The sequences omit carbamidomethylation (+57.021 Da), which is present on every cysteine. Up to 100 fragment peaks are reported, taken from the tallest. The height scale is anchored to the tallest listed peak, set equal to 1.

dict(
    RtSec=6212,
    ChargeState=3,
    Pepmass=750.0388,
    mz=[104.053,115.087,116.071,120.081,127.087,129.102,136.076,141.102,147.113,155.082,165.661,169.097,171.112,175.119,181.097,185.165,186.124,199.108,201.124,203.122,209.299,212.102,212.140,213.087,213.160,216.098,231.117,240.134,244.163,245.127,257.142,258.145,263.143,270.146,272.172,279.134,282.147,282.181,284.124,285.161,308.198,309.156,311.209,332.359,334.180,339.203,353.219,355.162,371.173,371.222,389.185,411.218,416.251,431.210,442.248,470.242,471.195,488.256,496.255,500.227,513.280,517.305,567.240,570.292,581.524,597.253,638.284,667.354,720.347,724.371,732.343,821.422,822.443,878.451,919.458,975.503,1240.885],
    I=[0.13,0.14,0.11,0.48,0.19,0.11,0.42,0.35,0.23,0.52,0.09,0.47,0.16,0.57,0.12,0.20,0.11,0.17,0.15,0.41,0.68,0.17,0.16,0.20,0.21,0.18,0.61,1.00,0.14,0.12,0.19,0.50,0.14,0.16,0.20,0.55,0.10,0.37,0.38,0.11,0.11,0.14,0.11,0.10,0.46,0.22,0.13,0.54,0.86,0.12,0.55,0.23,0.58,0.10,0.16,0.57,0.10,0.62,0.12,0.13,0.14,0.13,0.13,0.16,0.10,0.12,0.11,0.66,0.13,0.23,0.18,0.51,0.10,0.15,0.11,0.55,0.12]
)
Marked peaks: 175.12 = y1, 272.17 = y2, 513.28 = y5, 257.14 = y5(2+), 667.35 = y7, 334.18 = y7(2+), 724.37 = y8, 821.42 = y9, 411.22 = y9(2+), 878.45 = y10, 975.50 = y11, 488.26 = y11(2+), 169.10 = b2, 282.18 = b3, 353.22 = b4, 919.46 = b10, 496.26 = y5-NH3, 431.21 = y10-NH3(2+), 141.10 = a2, 212.10 = GPG internal, 240.13 = APA internal, 284.12 = APD internal, 309.16 = PGPG internal, 355.16 = APDA internal, 567.24 = PDAPDA internal
What it could be:
* APLAPDAPDAPAADPGPGPGPGSPR, 0.99
Calculated monoisotopic mass: 2247.0920 Da; Protein match: N-terminal EF-hand calcium binding protein 2 (NECAB2, A0ABI7WLF3); Position in protein: 43-67; Order not shown by the fragments: A1-P2, P5-A10, P11-D14, P19-G20, P21-S23

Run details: The material is from Felis catus. Recorded for this sample: material: brain tissue; health: healthy. Protease used: trypsin. Measured on Q Exactive HF (HCD).